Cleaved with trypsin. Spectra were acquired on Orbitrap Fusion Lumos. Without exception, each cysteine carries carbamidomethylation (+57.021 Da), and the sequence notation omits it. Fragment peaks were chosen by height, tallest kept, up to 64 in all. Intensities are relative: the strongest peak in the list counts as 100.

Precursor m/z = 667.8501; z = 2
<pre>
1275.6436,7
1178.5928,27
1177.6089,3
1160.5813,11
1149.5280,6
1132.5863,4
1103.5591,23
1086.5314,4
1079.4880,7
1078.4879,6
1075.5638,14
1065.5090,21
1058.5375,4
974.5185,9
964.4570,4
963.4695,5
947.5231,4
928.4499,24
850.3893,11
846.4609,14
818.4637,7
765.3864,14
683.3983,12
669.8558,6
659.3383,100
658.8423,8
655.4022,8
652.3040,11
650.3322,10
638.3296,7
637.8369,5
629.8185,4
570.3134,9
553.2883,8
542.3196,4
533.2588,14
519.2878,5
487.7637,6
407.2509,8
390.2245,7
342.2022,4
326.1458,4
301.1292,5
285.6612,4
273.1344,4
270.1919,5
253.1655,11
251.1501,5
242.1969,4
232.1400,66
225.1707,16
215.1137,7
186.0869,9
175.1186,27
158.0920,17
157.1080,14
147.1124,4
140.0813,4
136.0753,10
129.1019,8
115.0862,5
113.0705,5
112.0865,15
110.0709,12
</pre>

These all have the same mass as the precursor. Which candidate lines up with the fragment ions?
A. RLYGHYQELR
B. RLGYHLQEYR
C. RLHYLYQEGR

C - RLHYLYQEGR.

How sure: firm, 99%
Peak annotations: 175.1186 = y1, 232.1400 = y2, 652.3040 = y5, 765.3864 = y6, 928.4499 = y7, 1065.5090 = y8, 533.2588 = y8++, 1178.5928 = y9, 270.1919 = b2, 407.2509 = b3, 570.3134 = b4, 683.3983 = b5, 342.2022 = b5++, 846.4609 = b6, 974.5185 = b7, 487.7637 = b7++, 1103.5591 = b8, 1160.5813 = b9, 157.1080 = y1-H2O, 158.0920 = y1-NH3, 215.1137 = y2-NH3, 253.1655 = b2-NH3, 390.2245 = b3-NH3, 553.2883 = b4-NH3, 1086.5314 = b8-NH3, 242.1969 = a2, 542.3196 = a4, 655.4022 = a5, 818.4637 = a6, 1075.5638 = a8, 1132.5863 = a9, 658.8423 = precursor-H2O++, 659.3383 = precursor-NH3++, 251.1501 = internal LH, 273.1344 = internal HY-CO, 301.1292 = internal HY, 110.0709 = imm. H, 112.0865 = imm. R-NH3, 136.0753 = imm. Y